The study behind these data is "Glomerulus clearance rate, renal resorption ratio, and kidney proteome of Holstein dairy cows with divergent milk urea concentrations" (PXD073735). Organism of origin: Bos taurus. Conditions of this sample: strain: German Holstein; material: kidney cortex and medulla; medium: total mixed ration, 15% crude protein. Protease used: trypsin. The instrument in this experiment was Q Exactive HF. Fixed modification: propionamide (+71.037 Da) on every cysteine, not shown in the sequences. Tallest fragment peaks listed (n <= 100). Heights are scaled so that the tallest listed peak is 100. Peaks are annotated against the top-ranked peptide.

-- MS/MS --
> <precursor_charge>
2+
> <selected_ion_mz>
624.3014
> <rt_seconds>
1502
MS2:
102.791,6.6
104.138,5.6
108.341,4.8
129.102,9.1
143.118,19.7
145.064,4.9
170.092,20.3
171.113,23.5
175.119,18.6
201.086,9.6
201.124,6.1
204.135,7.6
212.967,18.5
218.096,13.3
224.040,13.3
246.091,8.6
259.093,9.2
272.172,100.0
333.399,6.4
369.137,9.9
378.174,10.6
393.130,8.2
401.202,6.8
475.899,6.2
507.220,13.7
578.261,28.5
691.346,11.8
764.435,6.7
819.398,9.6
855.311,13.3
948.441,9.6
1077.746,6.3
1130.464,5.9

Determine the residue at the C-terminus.
Lysine (K)

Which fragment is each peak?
{"y2": 204.135, "y3": 378.174, "y4": 507.220, "y5": 578.261, "y6": 691.346, "y7": 819.398, "y8": 948.441, "b2": 171.113, "y1-H2O": 129.102, "y7-H2O^2+": 401.202, "a2": 143.118}

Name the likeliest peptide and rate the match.
VAEEQLAECGK
Probability: 0.99

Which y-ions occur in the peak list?
y2, y3, y4, y5, y6, y7 and y8.

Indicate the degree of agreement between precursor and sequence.
Calculation gives m/z 624.3005, hence an error of +1.5 ppm.

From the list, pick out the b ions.
b2.